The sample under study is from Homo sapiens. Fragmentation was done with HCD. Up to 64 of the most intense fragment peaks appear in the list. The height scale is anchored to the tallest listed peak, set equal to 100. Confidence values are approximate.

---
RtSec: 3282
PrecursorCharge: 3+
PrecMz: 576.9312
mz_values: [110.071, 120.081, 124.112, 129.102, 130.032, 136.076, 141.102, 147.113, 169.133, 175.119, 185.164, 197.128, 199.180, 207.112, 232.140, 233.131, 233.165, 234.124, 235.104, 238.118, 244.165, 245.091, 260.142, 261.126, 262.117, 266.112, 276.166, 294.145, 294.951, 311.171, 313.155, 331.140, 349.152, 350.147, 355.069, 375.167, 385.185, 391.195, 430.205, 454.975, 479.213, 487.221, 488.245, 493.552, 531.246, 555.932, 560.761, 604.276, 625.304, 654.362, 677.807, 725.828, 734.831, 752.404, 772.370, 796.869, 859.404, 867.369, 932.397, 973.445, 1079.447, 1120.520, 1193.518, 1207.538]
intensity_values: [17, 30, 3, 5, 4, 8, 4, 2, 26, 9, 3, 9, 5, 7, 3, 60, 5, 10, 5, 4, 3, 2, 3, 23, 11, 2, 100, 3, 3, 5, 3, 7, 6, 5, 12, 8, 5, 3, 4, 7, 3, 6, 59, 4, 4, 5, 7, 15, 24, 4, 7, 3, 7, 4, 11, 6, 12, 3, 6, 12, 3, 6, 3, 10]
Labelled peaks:
| m/z | ion |
|---|---|
| 175.12 | y1 |
| 276.17 | y2 |
| 391.20 | y3 |
| 488.25 | y4 |
| 625.30 | y5 |
| 313.16 | y5++ |
| 772.37 | y6 |
| 859.40 | y7 |
| 430.21 | y7++ |
| 973.45 | y8 |
| 487.22 | y8++ |
| 1120.52 | y9 |
| 560.76 | y9++ |
| 1207.54 | y10 |
| 604.28 | y10++ |
| 677.81 | y11++ |
| 734.83 | y12++ |
| 261.13 | b2 |
| 375.17 | b3 |
| 725.83 | y12-H2O++ |
| 197.13 | b2-CH4SO |
| 311.17 | b3-CH4SO |
| 233.13 | a2 |
| 234.12 | internal NF-CO |
| 262.12 | internal NF |
| 331.14 | internal NFS-H2O |
| 349.15 | internal NFS |
| 350.15 | internal HPD |
| 110.07 | imm H |
| 120.08 | imm F |
Leading candidate: M(+15.99)LNFSFNSFHPDTR [99%]
Modifications: oxidation on M1 | Elemental formula: C77H109N21O23S | Theoretical neutral mass: 1727.7726 Da | Precursor error: -0.5 ppm | Neutral mass: 1727.772 Da